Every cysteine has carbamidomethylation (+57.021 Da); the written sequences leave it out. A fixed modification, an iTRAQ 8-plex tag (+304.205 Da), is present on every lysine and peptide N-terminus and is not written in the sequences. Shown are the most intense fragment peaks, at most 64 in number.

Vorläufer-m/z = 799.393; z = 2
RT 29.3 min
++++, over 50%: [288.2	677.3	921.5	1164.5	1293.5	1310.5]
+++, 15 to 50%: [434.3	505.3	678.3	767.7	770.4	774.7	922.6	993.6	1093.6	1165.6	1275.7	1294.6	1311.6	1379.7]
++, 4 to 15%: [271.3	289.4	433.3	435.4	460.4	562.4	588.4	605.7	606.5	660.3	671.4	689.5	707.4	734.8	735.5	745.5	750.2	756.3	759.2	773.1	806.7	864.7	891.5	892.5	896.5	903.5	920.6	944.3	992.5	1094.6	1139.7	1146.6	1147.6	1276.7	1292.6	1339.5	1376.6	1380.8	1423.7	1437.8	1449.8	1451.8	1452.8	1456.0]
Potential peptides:
#1 EATTVDCNDLR | 0.99
Mods: only the fixed ones; Molecular formula: C57[13C]7H108N19[15N]O25S; Monoisotopic mass: 1596.7720 Da; Intensity explained: 69%; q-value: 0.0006; Observed mass: 1596.771 Da
Peak labels: 271.3 is y2-NH3+, 288.2 is y2+, 434.3 is b1+, 435.4 is b1+ M+1, 505.3 is b2+, 588.4 is b3-H2O+, 606.5 is b3+, 660.3 is y5-NH3+, 677.3 is y5+, 678.3 is y5+ M+1, 689.5 is b4-H2O+, 707.4 is b4+, 891.5 is y7+, 903.5 is b6-H2O+, 921.5 is b6+, 922.6 is b6+ M+1, 992.5 is y8+, 1093.6 is y9+, 1094.6 is y9+ M+1, 1146.6 is y10-H2O+, 1164.5 is y10+, 1165.6 is y10+ M+1, 1292.6 is b9-H2O+, 1293.5 is b9-NH3+, 1294.6 is b9-NH3+ M+1, 1310.5 is b9+, 1311.6 is b9+ M+1, 1423.7 is b10+

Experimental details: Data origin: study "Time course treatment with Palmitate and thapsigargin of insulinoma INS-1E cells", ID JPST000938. The sample under study is from Rattus rattus. The digest was prepared with trypsin. Instrument: LTQ Orbitrap Velos, CID. Fragment tolerance: 0.5 m/z.